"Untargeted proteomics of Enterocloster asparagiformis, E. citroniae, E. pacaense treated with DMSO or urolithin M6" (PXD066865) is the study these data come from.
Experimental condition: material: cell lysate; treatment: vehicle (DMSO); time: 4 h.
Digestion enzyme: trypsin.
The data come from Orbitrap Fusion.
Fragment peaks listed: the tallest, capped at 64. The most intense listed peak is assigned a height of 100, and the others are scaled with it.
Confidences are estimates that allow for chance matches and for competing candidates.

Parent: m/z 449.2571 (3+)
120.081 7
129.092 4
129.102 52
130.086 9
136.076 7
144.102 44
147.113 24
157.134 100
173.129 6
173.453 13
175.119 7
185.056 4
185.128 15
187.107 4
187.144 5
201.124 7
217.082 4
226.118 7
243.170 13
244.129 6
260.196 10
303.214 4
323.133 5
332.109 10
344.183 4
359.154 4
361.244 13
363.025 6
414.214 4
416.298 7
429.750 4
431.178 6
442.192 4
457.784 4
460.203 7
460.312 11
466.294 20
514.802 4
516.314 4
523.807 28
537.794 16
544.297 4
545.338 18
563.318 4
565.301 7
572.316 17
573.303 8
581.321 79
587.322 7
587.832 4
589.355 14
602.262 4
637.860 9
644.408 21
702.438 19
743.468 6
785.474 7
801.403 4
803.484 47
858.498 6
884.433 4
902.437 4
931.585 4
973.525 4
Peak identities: y1 147.113, y2 260.196, y3 361.244, y4 460.312, y5 589.355, y6 702.438, y7 803.484, y8 931.585, y8++ 466.294, y9++ 523.807, y10++ 581.321, y11++ 637.860, b2 185.128, y1-H2O 129.102, y1-NH3 130.086, y2-NH3 243.170, y7-H2O 785.474, y8-NH3++ 457.784, y9-H2O++ 514.802, y10-H2O++ 572.316, a2 157.134, internal-VT-CO 173.129, internal-VT 201.124, internal-DK 244.129, internal-TLE 344.183, internal-DDK 359.154, internal-DDKT 460.203
Likeliest peptide: AIDDKTLEVTLK (confident)
Mods: none
Share of listed intensity explained: 66%
Bond coverage: 11 of 11
Organism: [Clostridium] asparagiforme
Precursor neutral mass: 1344.749 Da